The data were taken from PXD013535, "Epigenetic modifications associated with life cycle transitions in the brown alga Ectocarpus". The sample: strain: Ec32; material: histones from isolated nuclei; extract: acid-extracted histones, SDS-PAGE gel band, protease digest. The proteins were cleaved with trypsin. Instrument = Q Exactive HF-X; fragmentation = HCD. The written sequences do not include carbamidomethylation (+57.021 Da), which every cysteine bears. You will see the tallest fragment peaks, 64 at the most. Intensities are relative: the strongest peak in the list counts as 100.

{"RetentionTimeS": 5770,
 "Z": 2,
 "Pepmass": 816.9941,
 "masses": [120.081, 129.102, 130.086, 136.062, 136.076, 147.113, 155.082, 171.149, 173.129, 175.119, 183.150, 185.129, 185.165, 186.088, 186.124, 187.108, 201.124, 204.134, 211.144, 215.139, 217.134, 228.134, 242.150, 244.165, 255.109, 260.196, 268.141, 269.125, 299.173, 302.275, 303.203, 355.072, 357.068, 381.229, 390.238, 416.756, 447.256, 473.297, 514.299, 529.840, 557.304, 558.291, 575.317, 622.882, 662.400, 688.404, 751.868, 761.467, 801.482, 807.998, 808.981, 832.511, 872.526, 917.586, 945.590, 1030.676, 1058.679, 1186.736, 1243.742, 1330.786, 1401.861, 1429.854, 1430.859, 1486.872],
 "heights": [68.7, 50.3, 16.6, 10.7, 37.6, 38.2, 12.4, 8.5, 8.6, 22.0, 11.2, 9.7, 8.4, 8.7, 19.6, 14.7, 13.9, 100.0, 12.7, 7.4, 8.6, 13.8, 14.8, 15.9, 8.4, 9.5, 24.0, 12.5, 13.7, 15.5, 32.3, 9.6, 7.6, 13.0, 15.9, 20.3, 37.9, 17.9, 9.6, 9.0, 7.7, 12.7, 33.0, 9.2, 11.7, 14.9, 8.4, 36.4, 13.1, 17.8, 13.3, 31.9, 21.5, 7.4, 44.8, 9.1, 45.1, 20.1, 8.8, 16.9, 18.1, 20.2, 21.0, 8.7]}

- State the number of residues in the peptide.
  16 residues.

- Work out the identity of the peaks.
  147.113 = y1 +K, 204.134 = y2 +G, 303.203 = y3 +V, 390.238 = y4 +S, 447.256 = y5 +G, 575.317 = y6 +Q, 688.404 = y7 +I, 801.482 = y8 +L, 872.526 = y9 +A, 268.141 = b2 +(pyro)-QR, 381.229 = b3 +L, 662.400 = b6 +PAL, 761.467 = b7 +V, 832.511 = b8 +A, 416.756 = b8^2, 945.590 = b9 +L, 473.297 = b9^2, 1058.679 = b10 +I, 529.840 = b10^2, 1186.736 = b11 +Q, 1243.742 = b12 +G, 1330.786 = b13 +S, 1429.854 = b14 +V, 1486.872 = b15 +G, 129.102 = y1-H2O, 130.086 = y1-NH3, 186.124 = y2-H2O, 187.108 = y2-NH3, 557.304 = y6-H2O, 558.291 = y6-NH3, 1030.676 = a10, 1401.861 = a14, 807.998 = p-H2O^2, 183.150 = internal-LP-CO, 185.129 = internal-AL, 186.088 = internal-QG, 211.144 = internal-LP, 242.150 = internal-IQ, 299.173 = internal-IQG, 1430.859 = b14 iso1

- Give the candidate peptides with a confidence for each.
  (pyro)-QRLPALVALIQGSVGK
Posterior probability: 0.99

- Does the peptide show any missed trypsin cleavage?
  Missed cleavages: 1; C-terminal to R2.